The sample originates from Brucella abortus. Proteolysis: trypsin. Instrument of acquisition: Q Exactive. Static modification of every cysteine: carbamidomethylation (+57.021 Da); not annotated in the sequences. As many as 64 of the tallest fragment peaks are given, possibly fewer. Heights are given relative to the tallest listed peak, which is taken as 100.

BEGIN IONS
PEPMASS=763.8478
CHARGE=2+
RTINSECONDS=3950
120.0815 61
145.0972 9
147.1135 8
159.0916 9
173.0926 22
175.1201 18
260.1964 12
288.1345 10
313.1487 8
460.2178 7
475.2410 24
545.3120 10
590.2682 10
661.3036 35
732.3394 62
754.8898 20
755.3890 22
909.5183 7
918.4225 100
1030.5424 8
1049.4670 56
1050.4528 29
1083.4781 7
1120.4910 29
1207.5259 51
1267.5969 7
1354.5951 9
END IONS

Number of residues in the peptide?
Length: 13 residues.

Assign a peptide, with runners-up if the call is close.
TAFSAMWAADNWR
Estimated confidence: 99%

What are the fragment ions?
120.0815 -> imm(F) | 145.0972 -> a2 | 159.0916 -> imm(W) | 173.0926 -> b2 | 175.1201 -> y1 | 460.2178 -> b5-H2O | 475.2410 -> y3 | 590.2682 -> y4 | 661.3036 -> y5 | 732.3394 -> y6 | 918.4225 -> y7 | 1049.4670 -> y8 | 1120.4910 -> y9 | 1207.5259 -> y10 | 1354.5951 -> y11

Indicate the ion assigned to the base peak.
The signal at m/z 918.4225 corresponds to y7, namely the last 7 residues (WAADNWR), charge 1+.

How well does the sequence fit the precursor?
A theoretical m/z of 763.8459 puts the error at +2.5 ppm.